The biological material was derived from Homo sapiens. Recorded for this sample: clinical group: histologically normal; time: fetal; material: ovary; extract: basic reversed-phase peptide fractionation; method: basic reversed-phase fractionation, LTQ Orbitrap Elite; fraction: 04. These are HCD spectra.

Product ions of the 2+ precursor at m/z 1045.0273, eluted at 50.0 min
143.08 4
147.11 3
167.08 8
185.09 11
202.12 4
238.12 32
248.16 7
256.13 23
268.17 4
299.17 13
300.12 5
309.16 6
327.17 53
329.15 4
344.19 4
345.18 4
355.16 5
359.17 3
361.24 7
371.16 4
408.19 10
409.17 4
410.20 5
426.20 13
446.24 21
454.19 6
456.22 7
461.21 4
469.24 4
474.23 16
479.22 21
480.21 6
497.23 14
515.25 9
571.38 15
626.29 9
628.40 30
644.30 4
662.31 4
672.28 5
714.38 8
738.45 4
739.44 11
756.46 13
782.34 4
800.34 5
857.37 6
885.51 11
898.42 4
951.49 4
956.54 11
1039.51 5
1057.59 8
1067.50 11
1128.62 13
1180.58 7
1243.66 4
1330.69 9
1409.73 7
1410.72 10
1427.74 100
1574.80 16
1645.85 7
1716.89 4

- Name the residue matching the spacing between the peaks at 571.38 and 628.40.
  Gap of 57.02 observed, consistent with residue mass 57.02 for glycine (G).

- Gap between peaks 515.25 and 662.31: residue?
  Difference 147.06, in line with phenylalanine (F) (residue mass 147.07).

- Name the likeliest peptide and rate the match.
  1. STPSAAFPSDATAEQGPILTK (prob. 99%)

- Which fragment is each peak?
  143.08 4 int(AA)
147.11 3 y_1
167.08 8 int(PS-H2O)
185.09 11 int(PS)
202.12 4 none
238.12 32 int(PSA-H2O)
248.16 7 y_2
256.13 23 int(PSA)
268.17 4 int(GPI)
299.17 13 none
300.12 5 int(PSD)
309.16 6 none
327.17 53 int(PSAA)
329.15 4 int(AEQ)
344.19 4 none
345.18 4 none
355.16 5 b_4-H2O
359.17 3 none
361.24 7 y_3
371.16 4 int(PSDA)
408.19 10 none
409.17 4 none
410.20 5 none
426.20 13 b_5-H2O
446.24 21 none
454.19 6 none
456.22 7 none
461.21 4 none
469.24 4 none
474.23 16 int(PSAAF)
479.22 21 none
480.21 6 none
497.23 14 b_6-H2O
515.25 9 b_6
571.38 15 y_5
626.29 9 none
628.40 30 y_6
644.30 4 b_7-H2O
662.31 4 b_7
672.28 5 none
714.38 8 y_14^2
738.45 4 y_7-H2O
739.44 11 y_7-NH3
756.46 13 y_7
782.34 4 none
800.34 5 none
857.37 6 none
885.51 11 y_8
898.42 4 none
951.49 4 none
956.54 11 y_9
1039.51 5 none
1057.59 8 y_10
1067.50 11 none
1128.62 13 y_11
1180.58 7 none
1243.66 4 y_12
1330.69 9 y_13
1409.73 7 y_14-H2O
1410.72 10 y_14-NH3
1427.74 100 y_14
1574.80 16 y_15
1645.85 7 y_16
1716.89 4 y_17

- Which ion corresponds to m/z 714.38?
  At m/z 714.38: y_14^2, corresponding to the last 14 residues (PSDATAEQGPILTK), charge 2+.

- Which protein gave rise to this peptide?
  Interleukin enhancer-binding factor 3 (ILF3, Q12906), residues 503 to 523.

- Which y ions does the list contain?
  y1, y2, y3, y5, y6, y7, y8, y9, y10, y11, y12, y13, y14, y15, y16 and y17.